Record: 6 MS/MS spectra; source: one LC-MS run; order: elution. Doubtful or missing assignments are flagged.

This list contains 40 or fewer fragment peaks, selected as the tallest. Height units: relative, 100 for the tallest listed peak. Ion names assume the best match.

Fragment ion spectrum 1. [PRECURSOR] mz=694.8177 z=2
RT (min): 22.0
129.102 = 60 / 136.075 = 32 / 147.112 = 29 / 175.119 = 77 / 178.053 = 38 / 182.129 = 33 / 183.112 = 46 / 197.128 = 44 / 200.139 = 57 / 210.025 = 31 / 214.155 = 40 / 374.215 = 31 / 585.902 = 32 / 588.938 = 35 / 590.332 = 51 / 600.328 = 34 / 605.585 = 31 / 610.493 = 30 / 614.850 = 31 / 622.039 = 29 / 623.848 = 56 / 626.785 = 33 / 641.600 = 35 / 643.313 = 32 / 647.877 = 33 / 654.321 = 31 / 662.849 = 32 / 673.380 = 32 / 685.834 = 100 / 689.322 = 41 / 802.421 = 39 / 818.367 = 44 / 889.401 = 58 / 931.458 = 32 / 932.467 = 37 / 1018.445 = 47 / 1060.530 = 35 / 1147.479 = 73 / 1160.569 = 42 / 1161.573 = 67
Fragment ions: {"y1+": 175.119, "a2+": 214.155, "y3+": 374.215, "y5+": 689.322, "y6+": 818.367, "y7+": 889.401, "y8+": 1018.445, "y9+": 1147.479}
What it could be:
1. QLEEAEE(cam)EAQR (doubtful, 35%)
2. QLEEAEEE(cam)AQR (doubtful, 35%)
3. something else (doubtful, 30%)
Precursor neutral mass: 1387.621 Da

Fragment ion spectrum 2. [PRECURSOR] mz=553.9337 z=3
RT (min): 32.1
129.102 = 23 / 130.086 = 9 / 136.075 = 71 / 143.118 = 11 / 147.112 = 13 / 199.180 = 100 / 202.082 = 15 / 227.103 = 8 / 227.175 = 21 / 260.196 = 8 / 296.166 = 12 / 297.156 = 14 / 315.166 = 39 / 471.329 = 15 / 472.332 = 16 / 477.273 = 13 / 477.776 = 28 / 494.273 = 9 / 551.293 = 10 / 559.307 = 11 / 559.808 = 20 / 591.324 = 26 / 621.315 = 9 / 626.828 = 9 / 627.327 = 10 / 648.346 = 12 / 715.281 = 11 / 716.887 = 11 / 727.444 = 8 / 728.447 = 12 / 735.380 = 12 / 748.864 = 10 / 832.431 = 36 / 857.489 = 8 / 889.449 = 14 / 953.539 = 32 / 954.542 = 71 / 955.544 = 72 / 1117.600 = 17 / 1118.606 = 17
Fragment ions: {"Y immonium": 136.075, "y5++": 296.166, "y4+": 494.273, "y5+": 591.324, "b5+": 715.281, "y7+": 735.380, "y13++": 748.864, "y8+": 832.431}
What it could be:
1. YNDQH(cam)IPGSPFTAR (doubtful, 20%)
2. YND(cam)QHIPGSPFTAR (doubtful, 10%)
3. (cam)-YNDQHIPGSPFTAR (doubtful, 5%)
4. something else (leaning, 65%)
Precursor neutral mass: 1658.779 Da

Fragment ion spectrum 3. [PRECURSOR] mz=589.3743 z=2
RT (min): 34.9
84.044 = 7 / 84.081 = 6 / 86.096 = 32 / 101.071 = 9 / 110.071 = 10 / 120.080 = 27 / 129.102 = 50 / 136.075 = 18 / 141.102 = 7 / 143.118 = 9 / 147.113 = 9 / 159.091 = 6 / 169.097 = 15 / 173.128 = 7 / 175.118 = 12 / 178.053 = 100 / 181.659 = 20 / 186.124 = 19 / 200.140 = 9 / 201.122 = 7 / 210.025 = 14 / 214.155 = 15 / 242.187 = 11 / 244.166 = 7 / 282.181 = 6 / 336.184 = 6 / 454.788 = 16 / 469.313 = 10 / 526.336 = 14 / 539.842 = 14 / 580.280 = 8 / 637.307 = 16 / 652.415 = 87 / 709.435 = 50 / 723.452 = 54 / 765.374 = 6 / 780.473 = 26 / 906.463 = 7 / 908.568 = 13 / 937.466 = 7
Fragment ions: {"L/I immonium": 86.096, "a2+": 129.102, "y1+": 175.118, "a3+": 242.187, "y8++": 454.788, "b5+": 526.336, "y10++": 539.842, "y6+": 652.415, "y7+": 723.452, "y8+": 908.568}
What it could be:
1. VGLK(cam)APGIIPR (leaning, 75%)
2. something else (doubtful, 25%)
Precursor neutral mass: 1176.734 Da

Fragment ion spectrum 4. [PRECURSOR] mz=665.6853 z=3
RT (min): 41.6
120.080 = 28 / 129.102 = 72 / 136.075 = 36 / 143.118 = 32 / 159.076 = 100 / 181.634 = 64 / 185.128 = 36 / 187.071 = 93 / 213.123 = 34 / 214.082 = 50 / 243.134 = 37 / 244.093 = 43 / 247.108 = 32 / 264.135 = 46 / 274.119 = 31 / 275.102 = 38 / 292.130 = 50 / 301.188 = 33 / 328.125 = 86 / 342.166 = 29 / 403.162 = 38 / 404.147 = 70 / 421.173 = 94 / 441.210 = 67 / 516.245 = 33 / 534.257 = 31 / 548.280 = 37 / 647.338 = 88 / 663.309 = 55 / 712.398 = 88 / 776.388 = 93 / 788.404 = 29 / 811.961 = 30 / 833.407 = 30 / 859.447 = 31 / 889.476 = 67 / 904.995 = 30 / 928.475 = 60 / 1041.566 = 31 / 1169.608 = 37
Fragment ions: {"y1-H2O+": 129.102, "a2+": 159.076, "b2+": 187.071, "b3+": 244.093, "y6+": 712.398, "y15++": 811.961, "y17++": 904.995, "y8+": 928.475, "y9+": 1041.566, "y10+": 1169.608}
What it could be:
1. DAGEGLLAVQITDPE(cam)GKPK (doubtful, 15%)
2. DAGEGLLAVQITDPEGK(cam)PK (doubtful, 10%)
3. DAGEGLLAVQITDPEGKPK(cam) (doubtful, 5%)
4. something else (leaning, 70%)
Precursor neutral mass: 1994.034 Da

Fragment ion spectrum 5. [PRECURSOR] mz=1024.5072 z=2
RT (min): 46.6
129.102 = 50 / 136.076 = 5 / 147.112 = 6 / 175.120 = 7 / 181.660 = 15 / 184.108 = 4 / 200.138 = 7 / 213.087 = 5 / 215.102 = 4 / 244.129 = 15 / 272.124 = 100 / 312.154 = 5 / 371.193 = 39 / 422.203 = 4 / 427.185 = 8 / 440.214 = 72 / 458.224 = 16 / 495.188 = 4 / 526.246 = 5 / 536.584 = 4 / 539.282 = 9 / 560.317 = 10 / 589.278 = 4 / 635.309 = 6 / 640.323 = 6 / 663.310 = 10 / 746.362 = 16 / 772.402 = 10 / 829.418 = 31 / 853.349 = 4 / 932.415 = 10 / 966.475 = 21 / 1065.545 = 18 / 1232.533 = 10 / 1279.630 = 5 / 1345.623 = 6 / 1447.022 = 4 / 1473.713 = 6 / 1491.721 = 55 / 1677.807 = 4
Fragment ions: {"a1+": 129.102, "y1+": 147.112, "int PD": 213.087, "int DV": 215.102, "a2+": 244.129, "b2+": 272.124, "int VPD": 312.154, "b3+": 371.193, "b4-H2O+": 440.214, "b4+": 458.224, "int PDVDV": 526.246, "b5-H2O+": 539.282, "y4+": 560.317, "y11++": 640.323, "int PDVDVH": 663.310, "y13++": 746.362, "y6+": 772.402, "y7+": 829.418, "y8+": 966.475, "y9+": 1065.545, "y11+": 1279.630, "y13-H2O+": 1473.713, "y13+": 1491.721, "y15+": 1677.807}
What it could be:
1. (cam)-VDVSVPDVDVHGPDWNLK (leaning, 65%)
2. VD(cam)VSVPDVDVHGPDWNLK (doubtful, 5%)
3. something else (doubtful, 30%)
Precursor neutral mass: 2047.000 Da

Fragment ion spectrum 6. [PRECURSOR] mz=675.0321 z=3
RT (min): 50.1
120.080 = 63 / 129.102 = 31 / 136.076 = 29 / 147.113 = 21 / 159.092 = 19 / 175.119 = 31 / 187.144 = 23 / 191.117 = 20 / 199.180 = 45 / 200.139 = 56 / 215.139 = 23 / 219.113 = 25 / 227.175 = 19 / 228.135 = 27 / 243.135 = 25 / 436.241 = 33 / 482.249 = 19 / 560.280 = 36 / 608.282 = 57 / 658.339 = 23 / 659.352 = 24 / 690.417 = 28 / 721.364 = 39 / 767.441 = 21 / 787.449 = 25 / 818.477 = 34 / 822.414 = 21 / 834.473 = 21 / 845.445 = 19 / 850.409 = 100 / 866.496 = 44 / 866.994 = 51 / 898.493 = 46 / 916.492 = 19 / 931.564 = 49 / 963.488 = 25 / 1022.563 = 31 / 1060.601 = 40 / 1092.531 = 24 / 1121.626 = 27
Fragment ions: {"y1-H2O+": 129.102, "y1+": 147.113, "b8++": 482.249, "b5+": 608.282, "b11-H2O++": 658.339, "y6+": 690.417, "b6+": 721.364, "y7+": 818.477, "b14-H2O++": 822.414, "b7+": 850.409, "y8+": 931.564, "b8+": 963.488, "y9+": 1060.601, "b9+": 1092.531}
What it could be:
1. H(cam)GVQELEIELQSQLSKK (tentative, 40%)
2. HGVQE(cam)LEIELQSQLSKK (doubtful, 20%)
3. (cam)-HGVQELEIELQSQLSKK (doubtful, 10%)
4. something else (doubtful, 30%)
Precursor neutral mass: 2022.074 Da

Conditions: The sample under study is from Mus musculus. Sample conditions: material: keratinocytes; genotype: Cre-inducible TurboID-MAP3K1 transgenic. The peptides come from proteins digested with trypsin. The fragmentation method was HCD, and the measurements were made on Orbitrap Eclipse.